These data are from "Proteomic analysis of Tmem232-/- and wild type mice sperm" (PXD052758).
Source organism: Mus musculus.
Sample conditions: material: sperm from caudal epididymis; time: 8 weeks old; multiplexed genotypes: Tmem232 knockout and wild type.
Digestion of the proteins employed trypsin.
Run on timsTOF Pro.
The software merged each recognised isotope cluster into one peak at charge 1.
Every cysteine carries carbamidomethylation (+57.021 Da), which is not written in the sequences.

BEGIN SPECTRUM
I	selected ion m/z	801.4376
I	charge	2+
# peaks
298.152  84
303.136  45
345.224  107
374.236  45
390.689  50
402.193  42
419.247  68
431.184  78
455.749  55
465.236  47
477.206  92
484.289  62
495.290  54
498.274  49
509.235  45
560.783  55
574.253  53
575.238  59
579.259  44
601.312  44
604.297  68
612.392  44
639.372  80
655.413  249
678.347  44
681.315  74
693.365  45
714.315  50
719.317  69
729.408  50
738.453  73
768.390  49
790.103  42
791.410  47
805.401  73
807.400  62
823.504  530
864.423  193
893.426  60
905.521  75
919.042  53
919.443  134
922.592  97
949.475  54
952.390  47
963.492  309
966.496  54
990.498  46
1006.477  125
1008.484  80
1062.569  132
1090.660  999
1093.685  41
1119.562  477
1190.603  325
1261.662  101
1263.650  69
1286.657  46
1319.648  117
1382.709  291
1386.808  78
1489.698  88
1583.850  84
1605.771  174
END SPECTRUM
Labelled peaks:
y11: 1190.60
y9: 963.49
y8: 864.42
y10: 1062.57
y12: 1261.66
b6: 639.37
b7: 738.45
y3: 419.25
y7: 807.40
y6: 678.35
Ranked matches:
- VQIAQVVGESTAMLR, probability 99%
Mods: none | Calculated monoisotopic mass: 1600.8607 Da | Precursor error: -0.0 ppm | Matched intensity: 19% | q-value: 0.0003 | Protein match: 7-methylguanosine phosphate-specific 5'-nucleotidase (Nt5c3b, Q3UFY7) | Residues: 121-135 | Protein's organism: Mus musculus | Measured neutral mass: 1600.861 Da | Stretches of unproven order: V1-I3, S10-A12, M13-R15